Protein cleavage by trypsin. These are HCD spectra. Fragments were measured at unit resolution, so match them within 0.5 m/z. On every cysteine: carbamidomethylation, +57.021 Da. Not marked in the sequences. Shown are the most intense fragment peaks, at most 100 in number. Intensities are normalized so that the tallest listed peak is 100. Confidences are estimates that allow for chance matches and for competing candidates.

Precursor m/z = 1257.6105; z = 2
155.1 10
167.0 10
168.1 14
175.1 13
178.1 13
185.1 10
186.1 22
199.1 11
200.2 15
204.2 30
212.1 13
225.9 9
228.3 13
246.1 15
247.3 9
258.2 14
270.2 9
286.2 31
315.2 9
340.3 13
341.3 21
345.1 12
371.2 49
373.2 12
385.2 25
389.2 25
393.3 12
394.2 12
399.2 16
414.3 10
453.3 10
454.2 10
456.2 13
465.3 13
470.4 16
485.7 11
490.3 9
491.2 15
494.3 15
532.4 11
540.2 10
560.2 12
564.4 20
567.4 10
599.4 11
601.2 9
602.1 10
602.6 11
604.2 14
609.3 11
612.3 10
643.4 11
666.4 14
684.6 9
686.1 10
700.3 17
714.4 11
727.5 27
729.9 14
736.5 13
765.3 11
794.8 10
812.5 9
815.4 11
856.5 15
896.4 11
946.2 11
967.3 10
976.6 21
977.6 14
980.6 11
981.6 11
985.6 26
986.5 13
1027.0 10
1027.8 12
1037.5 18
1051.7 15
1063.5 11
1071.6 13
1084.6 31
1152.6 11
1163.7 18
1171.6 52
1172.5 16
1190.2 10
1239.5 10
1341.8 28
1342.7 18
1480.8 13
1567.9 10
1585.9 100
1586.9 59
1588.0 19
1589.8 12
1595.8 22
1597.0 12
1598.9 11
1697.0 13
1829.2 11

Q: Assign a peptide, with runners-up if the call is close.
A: IGDLVSTDQPFGLSVEEYGFQGR [99%]

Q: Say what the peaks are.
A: 175.1 = y1, 258.2 = a3, 286.2 = b3, 371.2 = a4, 399.2 = b4, 470.4 = a5, 564.4 = y5, 567.4 = b6-H2O, 727.5 = y6, 856.5 = y7, 985.6 = y8, 986.5 = y8 M+1, 1084.6 = y9, 1171.6 = y10, 1172.5 = y10 M+1, 1341.8 = y12, 1342.7 = y12 M+1, 1585.9 = y14, 1586.9 = y14 M+1

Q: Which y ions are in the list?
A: y1, y5, y6, y7, y8, y9, y10, y12 and y14.

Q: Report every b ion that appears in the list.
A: b3 and b4.